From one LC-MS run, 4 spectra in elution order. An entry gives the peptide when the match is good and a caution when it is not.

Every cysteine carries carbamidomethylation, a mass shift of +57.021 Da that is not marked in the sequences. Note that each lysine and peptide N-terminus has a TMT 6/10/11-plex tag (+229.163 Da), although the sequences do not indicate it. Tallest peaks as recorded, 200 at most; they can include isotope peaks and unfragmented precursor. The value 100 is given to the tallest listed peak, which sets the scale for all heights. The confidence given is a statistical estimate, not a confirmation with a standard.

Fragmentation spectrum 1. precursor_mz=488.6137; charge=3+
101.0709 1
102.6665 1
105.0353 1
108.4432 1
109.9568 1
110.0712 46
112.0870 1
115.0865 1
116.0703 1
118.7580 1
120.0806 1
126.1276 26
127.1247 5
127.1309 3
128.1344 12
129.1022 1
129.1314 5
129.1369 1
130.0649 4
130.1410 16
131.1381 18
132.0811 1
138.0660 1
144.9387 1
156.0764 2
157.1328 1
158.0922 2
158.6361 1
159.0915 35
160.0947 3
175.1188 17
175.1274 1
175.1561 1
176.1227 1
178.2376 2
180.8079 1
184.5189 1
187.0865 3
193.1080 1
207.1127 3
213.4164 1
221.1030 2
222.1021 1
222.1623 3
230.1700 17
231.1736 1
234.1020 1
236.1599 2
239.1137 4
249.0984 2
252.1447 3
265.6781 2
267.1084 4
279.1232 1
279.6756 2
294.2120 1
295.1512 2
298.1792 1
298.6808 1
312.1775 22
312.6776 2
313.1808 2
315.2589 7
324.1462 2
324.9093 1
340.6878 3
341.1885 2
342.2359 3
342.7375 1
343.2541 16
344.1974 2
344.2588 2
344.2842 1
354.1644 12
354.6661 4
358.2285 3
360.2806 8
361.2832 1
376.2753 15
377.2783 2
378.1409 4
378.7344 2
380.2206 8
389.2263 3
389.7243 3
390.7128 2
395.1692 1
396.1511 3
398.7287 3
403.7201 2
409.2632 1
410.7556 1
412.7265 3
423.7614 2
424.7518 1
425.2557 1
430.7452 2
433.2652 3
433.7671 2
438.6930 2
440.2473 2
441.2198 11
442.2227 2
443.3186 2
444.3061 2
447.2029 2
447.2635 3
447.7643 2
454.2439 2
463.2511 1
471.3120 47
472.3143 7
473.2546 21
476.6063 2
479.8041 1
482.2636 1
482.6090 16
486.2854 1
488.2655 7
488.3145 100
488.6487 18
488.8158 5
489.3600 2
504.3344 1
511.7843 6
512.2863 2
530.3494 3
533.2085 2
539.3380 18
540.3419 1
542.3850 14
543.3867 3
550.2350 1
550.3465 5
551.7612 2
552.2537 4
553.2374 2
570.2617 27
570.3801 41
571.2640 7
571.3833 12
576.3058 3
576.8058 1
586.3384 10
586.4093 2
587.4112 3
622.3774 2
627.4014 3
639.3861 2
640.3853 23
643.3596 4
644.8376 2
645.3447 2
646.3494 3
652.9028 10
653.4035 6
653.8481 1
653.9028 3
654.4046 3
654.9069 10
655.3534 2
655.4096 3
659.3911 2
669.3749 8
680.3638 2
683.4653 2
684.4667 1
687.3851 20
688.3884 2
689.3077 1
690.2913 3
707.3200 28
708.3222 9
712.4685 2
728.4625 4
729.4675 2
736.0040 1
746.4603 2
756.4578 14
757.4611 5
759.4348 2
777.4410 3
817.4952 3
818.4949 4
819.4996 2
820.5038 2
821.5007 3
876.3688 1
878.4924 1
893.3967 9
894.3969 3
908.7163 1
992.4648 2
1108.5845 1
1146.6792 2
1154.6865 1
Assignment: QDITHTYK
Est. probability: 99%
Other contenders: none
Annotation:
* 101.0709 = Imm-Q
* 110.0712 = Imm-H
* 126.1276 = tag reporter
* 127.1247 = tag reporter
* 127.1309 = tag reporter
* 128.1344 = tag reporter
* 129.1314 = tag reporter
* 129.1369 = tag reporter
* 130.1410 = tag reporter
* 131.1381 = tag reporter
* 230.1700 = cleaved tag
* 231.1736 = cleaved tag 13C
* 358.2285 = b1
* 376.2753 = y1
* 377.2783 = y1 13C
* 380.2206 = y4-18(2+)
* 389.2263 = y4(2+)
* 389.7243 = y4(2+) 13C
* 403.7201 = b5-18(2+)
* 412.7265 = b5(2+)
* 430.7452 = y5-18(2+)
* 454.2439 = b6-18(2+)
* 463.2511 = b6(2+)
* 473.2546 = b2
* 482.6090 = precursor-18(3+)
* 539.3380 = y2
* 540.3419 = y2 13C
* 586.3384 = b3
* 622.3774 = y3-18
* 640.3853 = y3
* 659.3911 = a4
* 669.3749 = b4-18
* 687.3851 = b4
* 688.3884 = b4 13C
* 759.4348 = y4-18
* 777.4410 = y4
* 878.4924 = y5

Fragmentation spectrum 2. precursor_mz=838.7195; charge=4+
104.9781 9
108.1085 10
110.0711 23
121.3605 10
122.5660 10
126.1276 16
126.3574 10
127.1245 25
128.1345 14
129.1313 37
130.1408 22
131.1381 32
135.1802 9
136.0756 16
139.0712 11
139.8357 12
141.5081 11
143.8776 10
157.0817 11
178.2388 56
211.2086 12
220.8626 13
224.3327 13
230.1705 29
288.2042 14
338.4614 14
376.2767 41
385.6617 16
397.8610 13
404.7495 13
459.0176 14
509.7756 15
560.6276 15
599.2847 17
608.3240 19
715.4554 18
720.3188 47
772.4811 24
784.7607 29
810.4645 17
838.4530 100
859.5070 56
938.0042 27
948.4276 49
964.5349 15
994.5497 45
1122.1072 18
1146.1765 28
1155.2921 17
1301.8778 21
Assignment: ASGCDVELSGVNVKLPTGHISGPEIK
Est. probability: 90%
Other contenders: none
Annotation:
* 110.0711 = Imm-H
* 126.1276 = tag reporter
* 127.1245 = tag reporter
* 128.1345 = tag reporter
* 129.1313 = tag reporter
* 130.1408 = tag reporter
* 131.1381 = tag reporter
* 230.1705 = cleaved tag
* 376.2767 = y1
* 715.4554 = y4
* 720.3188 = b5
* 772.4811 = y5
* 859.5070 = y6
* 938.0042 = b14(2+)
* 948.4276 = b7
* 994.5497 = b15(2+)
* 1122.1072 = b18(2+)
* 1146.1765 = y18(2+)

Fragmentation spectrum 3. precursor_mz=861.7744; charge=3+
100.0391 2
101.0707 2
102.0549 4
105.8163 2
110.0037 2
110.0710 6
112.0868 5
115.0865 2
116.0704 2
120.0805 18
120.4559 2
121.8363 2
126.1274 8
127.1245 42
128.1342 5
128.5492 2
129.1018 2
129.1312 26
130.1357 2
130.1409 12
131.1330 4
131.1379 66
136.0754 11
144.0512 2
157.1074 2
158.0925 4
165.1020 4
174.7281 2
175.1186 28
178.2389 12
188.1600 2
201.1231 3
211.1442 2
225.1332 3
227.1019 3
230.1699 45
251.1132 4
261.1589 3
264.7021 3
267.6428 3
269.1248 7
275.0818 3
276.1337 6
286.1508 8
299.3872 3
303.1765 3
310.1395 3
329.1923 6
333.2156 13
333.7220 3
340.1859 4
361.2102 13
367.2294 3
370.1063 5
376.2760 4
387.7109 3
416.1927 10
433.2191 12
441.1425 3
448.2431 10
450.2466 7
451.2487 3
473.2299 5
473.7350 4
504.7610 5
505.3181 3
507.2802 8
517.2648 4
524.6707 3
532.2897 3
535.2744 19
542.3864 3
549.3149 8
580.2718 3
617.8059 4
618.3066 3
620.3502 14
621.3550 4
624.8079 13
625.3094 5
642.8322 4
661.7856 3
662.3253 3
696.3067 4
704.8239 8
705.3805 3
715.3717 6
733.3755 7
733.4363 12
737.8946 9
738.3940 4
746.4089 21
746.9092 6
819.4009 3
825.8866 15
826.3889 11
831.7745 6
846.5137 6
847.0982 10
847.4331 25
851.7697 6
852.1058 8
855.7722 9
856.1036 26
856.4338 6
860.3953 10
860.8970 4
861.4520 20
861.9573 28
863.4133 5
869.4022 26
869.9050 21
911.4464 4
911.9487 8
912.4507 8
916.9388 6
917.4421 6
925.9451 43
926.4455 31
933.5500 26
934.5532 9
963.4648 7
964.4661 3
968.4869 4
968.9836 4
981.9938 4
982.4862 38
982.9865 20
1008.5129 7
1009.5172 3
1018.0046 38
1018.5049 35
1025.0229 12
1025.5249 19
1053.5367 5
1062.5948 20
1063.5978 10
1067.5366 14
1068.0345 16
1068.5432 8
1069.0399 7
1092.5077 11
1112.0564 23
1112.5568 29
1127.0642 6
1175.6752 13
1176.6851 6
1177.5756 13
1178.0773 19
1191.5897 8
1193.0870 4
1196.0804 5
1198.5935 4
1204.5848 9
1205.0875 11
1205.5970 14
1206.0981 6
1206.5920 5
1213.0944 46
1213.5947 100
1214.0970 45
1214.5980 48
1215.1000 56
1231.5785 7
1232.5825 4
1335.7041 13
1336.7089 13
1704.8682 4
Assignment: MSSPTETERCIESLIAVFQR
Est. probability: 99%
Other contenders: none
Annotation:
* 101.0707 = Imm-Q
* 102.0549 = Imm-E
* 112.0868 = Imm-R-17
* 120.0805 = Imm-F
* 126.1274 = tag reporter
* 127.1245 = tag reporter
* 128.1342 = tag reporter
* 129.1312 = tag reporter
* 130.1357 = tag reporter
* 130.1409 = tag reporter
* 131.1330 = tag reporter
* 131.1379 = tag reporter
* 157.1074 = y1-18
* 158.0925 = y1-17
* 175.1186 = y1
* 201.1231 = int SL
* 230.1699 = cleaved tag
* 276.1337 = int FQ
* 286.1508 = y2-17
* 303.1765 = y2
* 333.2156 = a1
* 361.2102 = b1
* 433.2191 = y3-17
* 448.2431 = b2
* 450.2466 = y3
* 451.2487 = y3 13C
* 507.2802 = a3
* 517.2648 = b3-18
* 532.2897 = y4-17
* 535.2744 = b3
* 549.3149 = y4
* 620.3502 = y5
* 621.3550 = y5 13C
* 624.8079 = b9(2+)
* 625.3094 = b9(2+) 13C
* 696.3067 = b10-17(2+)
* 704.8239 = b10(2+)
* 705.3805 = a5
* 733.3755 = b5
* 733.4363 = y6
* 737.8946 = y12-17(2+)
* 738.3940 = y12-17(2+) 13C
* 746.4089 = y12(2+)
* 746.9092 = y12(2+) 13C
* 825.8866 = b12(2+)
* 826.3889 = b12(2+) 13C
* 846.5137 = y7
* 855.7722 = precursor-18(3+)
* 856.1036 = precursor-17(3+)
* 856.4338 = precursor-17(3+) 13C
* 869.4022 = b13(2+)
* 869.9050 = b13(2+) 13C
* 916.9388 = b14-18(2+)
* 917.4421 = b14-18(2+) 13C
* 925.9451 = b14(2+)
* 926.4455 = b14(2+) 13C
* 933.5500 = y8
* 934.5532 = y8 13C
* 963.4648 = b7
* 964.4661 = b7 13C
* 982.4862 = b15(2+)
* 982.9865 = b15(2+) 13C
* 1018.0046 = b16(2+)
* 1018.5049 = b16(2+) 13C
* 1025.0229 = y17(2+)
* 1025.5249 = y17(2+) 13C
* 1062.5948 = y9
* 1063.5978 = y9 13C
* 1067.5366 = b17(2+)
* 1068.0345 = b17(2+) 13C
* 1068.5432 = b17(2+) 13C2
* 1069.0399 = b17(2+) 13C3
* 1092.5077 = b8
* 1112.0564 = y19(2+)
* 1112.5568 = y19(2+) 13C
* 1175.6752 = y10
* 1176.6851 = y10 13C
* 1231.5785 = b9-17
* 1232.5825 = b9-17 13C
* 1335.7041 = y11
* 1336.7089 = y11 13C
* 1704.8682 = y14-17

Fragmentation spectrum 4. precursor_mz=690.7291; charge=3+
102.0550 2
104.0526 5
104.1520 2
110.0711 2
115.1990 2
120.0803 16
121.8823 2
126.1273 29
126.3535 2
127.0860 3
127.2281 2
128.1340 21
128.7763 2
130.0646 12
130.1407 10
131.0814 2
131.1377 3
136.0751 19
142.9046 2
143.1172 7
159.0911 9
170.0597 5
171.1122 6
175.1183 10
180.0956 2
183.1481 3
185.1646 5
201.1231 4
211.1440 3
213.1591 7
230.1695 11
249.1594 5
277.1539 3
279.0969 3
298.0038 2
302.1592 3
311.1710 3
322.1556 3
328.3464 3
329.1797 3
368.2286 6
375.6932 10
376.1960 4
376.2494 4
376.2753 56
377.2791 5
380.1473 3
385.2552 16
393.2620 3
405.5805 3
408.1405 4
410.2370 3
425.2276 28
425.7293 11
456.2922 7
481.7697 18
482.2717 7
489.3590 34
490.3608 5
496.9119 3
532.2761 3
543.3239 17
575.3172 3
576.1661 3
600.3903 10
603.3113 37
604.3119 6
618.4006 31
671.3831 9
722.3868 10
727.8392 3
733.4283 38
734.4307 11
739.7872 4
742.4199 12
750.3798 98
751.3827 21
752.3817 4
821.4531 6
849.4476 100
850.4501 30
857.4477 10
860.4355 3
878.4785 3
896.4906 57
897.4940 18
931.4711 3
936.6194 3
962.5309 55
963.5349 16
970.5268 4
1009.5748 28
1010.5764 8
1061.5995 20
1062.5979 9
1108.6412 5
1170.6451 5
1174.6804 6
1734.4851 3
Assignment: GMGGAFVLVLYDELK
Est. probability: 50%
Other contenders: GMGGAFVLVLYDEIK, probability 50%
Annotation, taking the likeliest candidate:
* 102.0550 = Imm-E
* 104.0526 = Imm-M
* 120.0803 = Imm-F
* 126.1273 = tag reporter
* 128.1340 = tag reporter
* 130.1407 = tag reporter
* 131.1377 = tag reporter
* 136.0751 = Imm-Y
* 185.1646 = int VL-28
* 213.1591 = int VL
* 230.1695 = cleaved tag
* 249.1594 = int LY-28
* 277.1539 = int LY
* 279.0969 = int YD
* 376.2753 = y1
* 377.2791 = y1 13C
* 408.1405 = int YDE
* 489.3590 = y2
* 490.3608 = y2 13C
* 532.2761 = b4
* 575.3172 = a5
* 600.3903 = y3-18
* 603.3113 = b5
* 604.3119 = b5 13C
* 618.4006 = y3
* 722.3868 = a6
* 733.4283 = y4
* 734.4307 = y4 13C
* 750.3798 = b6
* 751.3827 = b6 13C
* 752.3817 = b6 13C2
* 821.4531 = a7
* 849.4476 = b7
* 850.4501 = b7 13C
* 878.4785 = y5-18
* 896.4906 = y5
* 897.4940 = y5 13C
* 962.5309 = b8
* 963.5349 = b8 13C
* 1009.5748 = y6
* 1010.5764 = y6 13C
* 1061.5995 = b9
* 1062.5979 = b9 13C
* 1108.6412 = y7
* 1174.6804 = b10

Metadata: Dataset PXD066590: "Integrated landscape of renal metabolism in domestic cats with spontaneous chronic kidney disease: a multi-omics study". Organism of origin: Felis catus. Sample details: material: kidney medulla. Proteins were subjected to digestion with trypsin. The instrument was Orbitrap Fusion Lumos.